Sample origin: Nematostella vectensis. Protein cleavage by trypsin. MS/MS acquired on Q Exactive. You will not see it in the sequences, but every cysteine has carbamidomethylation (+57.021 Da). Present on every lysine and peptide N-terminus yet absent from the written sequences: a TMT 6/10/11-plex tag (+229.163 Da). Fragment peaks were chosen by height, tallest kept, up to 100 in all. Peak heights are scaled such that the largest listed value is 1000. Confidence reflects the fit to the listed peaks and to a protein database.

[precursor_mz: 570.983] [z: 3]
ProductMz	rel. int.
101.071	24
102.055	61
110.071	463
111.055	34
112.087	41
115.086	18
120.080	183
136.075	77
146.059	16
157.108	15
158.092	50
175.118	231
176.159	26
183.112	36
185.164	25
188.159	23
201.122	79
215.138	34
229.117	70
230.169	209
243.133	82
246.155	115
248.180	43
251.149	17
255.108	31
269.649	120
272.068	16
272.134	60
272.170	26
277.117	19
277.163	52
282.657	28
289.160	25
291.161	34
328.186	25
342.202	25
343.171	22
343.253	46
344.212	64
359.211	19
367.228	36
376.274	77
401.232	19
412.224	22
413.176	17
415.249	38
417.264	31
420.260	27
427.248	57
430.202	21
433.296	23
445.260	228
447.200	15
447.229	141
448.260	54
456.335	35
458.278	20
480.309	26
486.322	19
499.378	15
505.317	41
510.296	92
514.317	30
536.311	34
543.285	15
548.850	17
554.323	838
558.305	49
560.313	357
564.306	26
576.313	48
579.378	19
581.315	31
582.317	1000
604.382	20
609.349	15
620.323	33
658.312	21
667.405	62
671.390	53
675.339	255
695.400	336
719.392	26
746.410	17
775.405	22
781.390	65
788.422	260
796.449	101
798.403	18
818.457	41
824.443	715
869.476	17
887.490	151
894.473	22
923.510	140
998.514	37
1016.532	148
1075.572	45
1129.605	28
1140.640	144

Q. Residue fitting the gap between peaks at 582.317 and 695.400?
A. The gap is 113.083, which matches leucine or isoleucine (L/I), residue mass 113.084.

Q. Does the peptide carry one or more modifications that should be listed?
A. No reportable modification.

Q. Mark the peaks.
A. 582.317 is b(3); 554.323 is a(3); 824.443 is b(5); 110.071 is imm. H; 560.313 is y(5); 695.400 is b(4); 788.422 is y(7); 675.339 is y(6); 175.118 is y(1); 445.260 is b(2); 230.169 is cleaved tag; 887.490 is y(8); 1016.532 is y(9); 447.229 is y(4); 923.510 is b(6); 796.449 is a(5); 243.133 is int. LE; 201.122 is int. LS; 229.117 is int. EV; 344.212 is b(1); 667.405 is a(4); 102.055 is imm. E; 272.134 is y(2)-NH3; 427.248 is b(2)-H2O; 158.092 is y(1)-NH3; 576.313 is b(8)^2+; 112.087 is imm. R-NH3; 998.514 is y(9)-H2O; 183.112 is int. LS-H2O; 215.138 is int. LE-CO; 417.264 is a(2); 282.657 is b(3)-H2O^2+; 564.306 is b(3)-H2O; 289.160 is y(2); 328.186 is int. VLD; 342.202 is int. LEV; 343.171 is y(3)-NH3; 658.312 is y(6)-NH3; 430.202 is y(4)-NH3; 869.476 is y(8)-H2O; 251.149 is int. HL; 157.108 is y(1)-H2O; 543.285 is y(5)-NH3

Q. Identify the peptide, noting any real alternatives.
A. NTHLEVLDLSANR - confident

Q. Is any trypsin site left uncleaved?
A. No missed sites.